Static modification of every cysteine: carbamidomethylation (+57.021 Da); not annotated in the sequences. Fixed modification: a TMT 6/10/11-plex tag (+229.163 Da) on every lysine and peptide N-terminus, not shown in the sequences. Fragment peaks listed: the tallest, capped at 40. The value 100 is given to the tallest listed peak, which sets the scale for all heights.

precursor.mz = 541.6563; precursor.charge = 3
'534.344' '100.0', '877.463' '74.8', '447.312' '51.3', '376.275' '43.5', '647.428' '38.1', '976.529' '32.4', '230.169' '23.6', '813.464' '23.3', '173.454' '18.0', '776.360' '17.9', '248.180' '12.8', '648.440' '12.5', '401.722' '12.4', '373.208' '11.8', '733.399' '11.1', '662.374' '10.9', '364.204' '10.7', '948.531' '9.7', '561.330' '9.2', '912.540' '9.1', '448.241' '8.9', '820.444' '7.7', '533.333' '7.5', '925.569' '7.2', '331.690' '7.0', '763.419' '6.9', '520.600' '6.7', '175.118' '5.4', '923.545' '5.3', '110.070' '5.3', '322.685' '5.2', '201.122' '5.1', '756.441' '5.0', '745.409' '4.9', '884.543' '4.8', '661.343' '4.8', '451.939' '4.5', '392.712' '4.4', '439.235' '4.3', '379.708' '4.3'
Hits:
  AM[+15.9949]ITTGGVLSAK, probability 99%
Calculated mass: 1621.9479 Da | Share of listed intensity explained: 73% | Cleavages seen: 10 of 11 | Residues the ladder does not order: A1-M2
Fragment annotation:
'534.344' '100.0' y3, '877.463' '74.8' b7, '447.312' '51.3' y2, '376.275' '43.5' y1, '647.428' '38.1' y4, '976.529' '32.4' b8, '230.169' '23.6' tag ion, '813.464' '23.3' b7-64, '173.454' '18.0' none, '776.360' '17.9' none, '248.180' '12.8' none, '648.440' '12.5' none, '401.722' '12.4' none, '373.208' '11.8' ITTG internal, '733.399' '11.1' none, '662.374' '10.9' b4, '364.204' '10.7' none, '948.531' '9.7' a8, '561.330' '9.2' b3, '912.540' '9.1' none, '448.241' '8.9' b2, '820.444' '7.7' b6, '533.333' '7.5' a3, '925.569' '7.2' none, '331.690' '7.0' none, '763.419' '6.9' b5, '520.600' '6.7' none, '175.118' '5.4' none, '923.545' '5.3' none, '110.070' '5.3' none, '322.685' '5.2' none, '201.122' '5.1' LS internal, '756.441' '5.0' b6-64, '745.409' '4.9' b5-18, '884.543' '4.8' none, '661.343' '4.8' none, '451.939' '4.5' none, '392.712' '4.4' none, '439.235' '4.3' none, '379.708' '4.3' none

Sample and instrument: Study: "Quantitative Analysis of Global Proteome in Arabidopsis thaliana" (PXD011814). In terms of species, the sample is from Arabidopsis thaliana. Sample details: material: seedling. The proteins had been digested by trypsin. Data were collected with HCD fragmentation on Q Exactive.